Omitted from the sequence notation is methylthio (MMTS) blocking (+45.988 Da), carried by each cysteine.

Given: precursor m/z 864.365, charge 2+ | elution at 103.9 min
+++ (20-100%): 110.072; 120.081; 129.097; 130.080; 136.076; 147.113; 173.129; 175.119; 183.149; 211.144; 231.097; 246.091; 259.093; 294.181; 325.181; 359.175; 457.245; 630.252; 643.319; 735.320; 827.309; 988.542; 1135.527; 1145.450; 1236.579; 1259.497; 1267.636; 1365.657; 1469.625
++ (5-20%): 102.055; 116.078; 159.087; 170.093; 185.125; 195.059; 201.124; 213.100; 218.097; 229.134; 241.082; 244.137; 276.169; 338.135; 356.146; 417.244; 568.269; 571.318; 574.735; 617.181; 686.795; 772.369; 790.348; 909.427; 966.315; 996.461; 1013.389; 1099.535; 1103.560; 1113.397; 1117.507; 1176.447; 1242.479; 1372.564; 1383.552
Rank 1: EEPINCSHEWYFK (99%)
Mods: only the fixed ones | Monoisotopic mass: 1726.7120 Da | Matched intensity: 53% | Protein match: Ribosyldihydronicotinamide dehydrogenase [quinone] (NQO2, A0A8V0YD42) | Location: 218-230 | Order taken from the database: none
Assignments:
m/z 735.320: y11²⁺
m/z 183.149: int. PI-CO
m/z 1259.497: y9
m/z 136.076: Imm-Y
m/z 147.113: y1
m/z 294.181: y2
m/z 231.097: a2
m/z 259.093: b2
m/z 120.081: Imm-F
m/z 1145.450: y8
m/z 110.072: Imm-H
m/z 211.144: int. PI
m/z 1469.625: y11
m/z 457.245: y3
m/z 630.252: y9²⁺
m/z 643.319: y4
m/z 996.461: y7
m/z 772.369: y5
m/z 909.427: y6
m/z 686.795: y10²⁺
m/z 241.082: b2-H2O
m/z 102.055: a1
m/z 338.135: b3-H2O
m/z 1242.479: y9-NH3
m/z 356.146: b3
m/z 276.169: y2-H2O

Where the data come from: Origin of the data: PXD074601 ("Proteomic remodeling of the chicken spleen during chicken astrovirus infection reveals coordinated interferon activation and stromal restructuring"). The origin of the sample is Gallus gallus. The study asks how chicken astrovirus infection, linked to white chick syndrome, changes the spleen proteome. Twenty-one-day-old specific-pathogen-free White Leghorn chickens were orally infected with the virus or given PBS, and spleens taken 4 days later were compared by label-free quantitative proteomics and integrated with earlier RNA-seq data. Protease: trypsin. Spectra were acquired on Q Exactive.